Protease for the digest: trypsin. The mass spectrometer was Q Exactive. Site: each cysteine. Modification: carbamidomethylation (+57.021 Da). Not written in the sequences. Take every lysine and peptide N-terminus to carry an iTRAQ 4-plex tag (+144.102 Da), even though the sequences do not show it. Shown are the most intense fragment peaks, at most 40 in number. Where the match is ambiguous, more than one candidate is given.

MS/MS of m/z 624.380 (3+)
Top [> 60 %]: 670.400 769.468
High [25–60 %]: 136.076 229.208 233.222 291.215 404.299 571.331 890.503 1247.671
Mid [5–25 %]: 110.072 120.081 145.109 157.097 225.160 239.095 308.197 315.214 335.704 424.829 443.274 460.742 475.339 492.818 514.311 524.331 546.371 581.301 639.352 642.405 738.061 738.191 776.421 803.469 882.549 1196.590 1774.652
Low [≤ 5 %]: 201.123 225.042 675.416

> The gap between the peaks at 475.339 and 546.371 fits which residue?
Delta = 71.032; match: alanine (A) (residue mass 71.037).

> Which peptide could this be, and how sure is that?
GIQAGVVLVSGAEAAIK
Conf.: secure
Competing matches: -

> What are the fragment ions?
145.11 → whole tag
157.10 → int GV
291.22 → y1
315.21 → b2
404.30 → y2
443.27 → b3
475.34 → y3
514.31 → b4
546.37 → y4
571.33 → b5
642.41 → a6
670.40 → b6
675.42 → y5
769.47 → b7
803.47 → y7
882.55 → b8
890.50 → y8